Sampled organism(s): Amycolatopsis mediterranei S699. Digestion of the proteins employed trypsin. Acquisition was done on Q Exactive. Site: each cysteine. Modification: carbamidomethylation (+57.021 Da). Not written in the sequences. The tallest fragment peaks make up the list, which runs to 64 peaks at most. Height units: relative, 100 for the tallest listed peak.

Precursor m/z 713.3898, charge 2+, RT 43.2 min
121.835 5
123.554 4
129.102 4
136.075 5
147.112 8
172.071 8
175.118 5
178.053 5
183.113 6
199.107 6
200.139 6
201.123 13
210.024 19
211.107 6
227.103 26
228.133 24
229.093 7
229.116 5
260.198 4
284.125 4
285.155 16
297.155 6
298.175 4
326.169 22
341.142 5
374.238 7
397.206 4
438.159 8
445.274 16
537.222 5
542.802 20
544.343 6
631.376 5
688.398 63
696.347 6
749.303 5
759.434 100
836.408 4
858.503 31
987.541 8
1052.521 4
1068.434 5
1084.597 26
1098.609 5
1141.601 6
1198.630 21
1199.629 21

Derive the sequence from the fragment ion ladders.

Charge 2+ and m/z 713.3898 put the neutral mass of the precursor at 1424.765 Da.

Stepping through the y ions from the C-terminus, beginning from water plus a proton (19.018):
y1 147.112: +128.094 = K
y2 260.198: +113.086 = L/I
y3 374.238: +114.040 = N
y4 445.274: +71.036 = A
y5 544.343: +99.069 = V
y6 631.376: +87.033 = S
y7 688.398: +57.022 = G
y8 759.434: +71.036 = A
y9 858.503: +99.069 = V
y10 987.541: +129.038 = E
y11 1084.597: +97.056 = P
y ion 1198.630: +114.033 = a gap consistent with N, or G + G
The whole peptide (MH+) lies 227.14 above the last y ion, matching possibly A + R, or L/I + N, or Q + V (order not shown)

b ions: N-terminus first, starting mass one proton (1.007):
b2 228.133: +227.126 = possibly A + R, or L/I + N, or Q + V (order not shown)
b3 285.155: +57.022 = G

Given the precursor mass, the b ion at 285.155 and the y ion at 1084.597 break bonds that are 57.03 apart: G

Putting the steps together: [gap 227.126]GGPEVAGSVANLK. This is not a full sequence. Any L could be I.

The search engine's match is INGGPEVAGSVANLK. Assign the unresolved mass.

Gap 227.126 -> IN (227.127)
Peptide mass: 1424.762 Da (calculated).

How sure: 99%
Fragment assignments: y1 at 147.112, y2 at 260.198, y3 at 374.238, y4 at 445.274, y5 at 544.343, y6 at 631.376, y7 at 688.398, y8 at 759.434, y9 at 858.503, y10 at 987.541, y11 at 1084.597, y11++ at 542.802, y13 at 1198.630, b2 at 228.133, b3 at 285.155, y1-H2O at 129.102, b2-NH3 at 211.107, a2 at 200.139, int(NG) at 172.071, int(PE-CO) at 199.107, int(EV-CO) at 201.123, int(PE) at 227.103, int(NGG) at 229.093, int(EV) at 229.116, int(GPE) at 284.125, int(PEV) at 326.169, int(GGPE) at 341.142, int(PEVA) at 397.206, y13 isotope at 1199.629